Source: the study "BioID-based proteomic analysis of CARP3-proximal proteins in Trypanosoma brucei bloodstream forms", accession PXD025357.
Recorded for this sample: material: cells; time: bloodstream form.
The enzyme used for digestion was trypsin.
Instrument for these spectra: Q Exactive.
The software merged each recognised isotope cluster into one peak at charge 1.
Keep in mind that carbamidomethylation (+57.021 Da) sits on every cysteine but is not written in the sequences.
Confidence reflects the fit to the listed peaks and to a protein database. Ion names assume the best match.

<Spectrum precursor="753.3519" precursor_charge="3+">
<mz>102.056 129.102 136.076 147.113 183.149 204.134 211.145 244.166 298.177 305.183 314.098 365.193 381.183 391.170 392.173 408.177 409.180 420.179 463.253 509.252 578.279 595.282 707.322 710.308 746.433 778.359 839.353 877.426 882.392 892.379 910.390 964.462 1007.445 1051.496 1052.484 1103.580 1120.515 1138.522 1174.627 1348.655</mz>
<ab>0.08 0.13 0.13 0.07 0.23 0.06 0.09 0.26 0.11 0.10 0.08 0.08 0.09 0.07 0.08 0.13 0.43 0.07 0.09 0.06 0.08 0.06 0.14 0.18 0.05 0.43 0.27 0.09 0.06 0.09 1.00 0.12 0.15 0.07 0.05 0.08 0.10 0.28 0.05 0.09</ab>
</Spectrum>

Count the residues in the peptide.
The peptide has 23 residues.

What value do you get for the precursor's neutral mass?
That works out to 2257.034 Da: (m/z − 1.00728) × 3.

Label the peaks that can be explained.
147.113 -> y1 | 204.134 -> y2 | 305.183 -> y3 | 463.253 -> y5 | 578.279 -> y6 | 707.322 -> y7 | 778.359 -> y8 | 877.426 -> y9 | 964.462 -> y10 | 1051.496 -> y11 | 1138.522 -> y12 | 1348.655 -> y14 | 365.193 -> b4 | 595.282 -> b6 | 710.308 -> b7 | 839.353 -> b8 | 420.179 -> b8++ | 910.390 -> b9 | 1007.445 -> b10 | 1120.515 -> b11 | 129.102 -> y1-H2O | 1052.484 -> y22-NH3++ | 892.379 -> b9-H2O | 882.392 -> a9 | 183.149 -> int(PI-CO) | 211.145 -> int(PI) | 298.177 -> int(PIS) | 102.056 -> imm. E

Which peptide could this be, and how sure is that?
  HGAVTEDEAPISSSVAEDSATGK	firm, 99%

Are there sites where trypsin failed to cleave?
Missed cleavages: none.